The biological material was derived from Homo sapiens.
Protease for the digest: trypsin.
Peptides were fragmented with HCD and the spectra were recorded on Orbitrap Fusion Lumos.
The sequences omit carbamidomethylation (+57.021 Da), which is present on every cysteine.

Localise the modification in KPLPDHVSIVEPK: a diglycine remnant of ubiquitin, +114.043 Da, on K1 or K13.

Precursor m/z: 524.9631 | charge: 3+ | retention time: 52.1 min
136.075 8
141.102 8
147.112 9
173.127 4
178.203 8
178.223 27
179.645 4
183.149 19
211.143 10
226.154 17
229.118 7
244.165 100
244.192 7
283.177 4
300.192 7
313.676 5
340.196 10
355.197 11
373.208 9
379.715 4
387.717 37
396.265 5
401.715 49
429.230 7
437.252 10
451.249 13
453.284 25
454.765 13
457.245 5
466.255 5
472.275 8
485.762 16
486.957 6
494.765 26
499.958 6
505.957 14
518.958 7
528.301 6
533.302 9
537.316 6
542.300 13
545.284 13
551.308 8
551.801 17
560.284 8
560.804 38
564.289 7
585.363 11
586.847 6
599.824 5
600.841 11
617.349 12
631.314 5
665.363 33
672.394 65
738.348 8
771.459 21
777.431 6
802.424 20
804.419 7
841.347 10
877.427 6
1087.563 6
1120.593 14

y2 at 244.165, b6^2 at 401.715 and y6 at 672.394: consistent with K1, not with K13. Site = K1; peptide = K[+114.0429]PLPDHVSIVEPK.

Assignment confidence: confident
Labelled peaks:
* 147.11 = y1
* 244.17 = y2
* 373.21 = y3
* 472.28 = y4
* 585.36 = y5
* 672.39 = y6
* 771.46 = y7
* 454.77 = y8^2
* 1120.59 = y10
* 560.80 = y10^2
* 617.35 = y11^2
* 340.20 = b2
* 453.28 = b3
* 665.36 = b5
* 802.42 = b6
* 401.72 = b6^2
* 451.25 = b7^2
* 494.77 = b8^2
* 551.31 = b9^2
* 600.84 = b10^2
* 226.15 = y2-H2O
* 355.20 = y3-H2O
* 551.80 = y10-H2O^2
* 533.30 = b4-NH3
* 485.76 = b8-H2O^2
* 542.30 = b9-H2O^2
* 518.96 = precursor-H2O^3
* 183.15 = int PL-CO
* 211.14 = int PL
* 229.12 = int VE
* 300.19 = int VSI
* 437.25 = int HVSI
* 560.28 = int PLPDH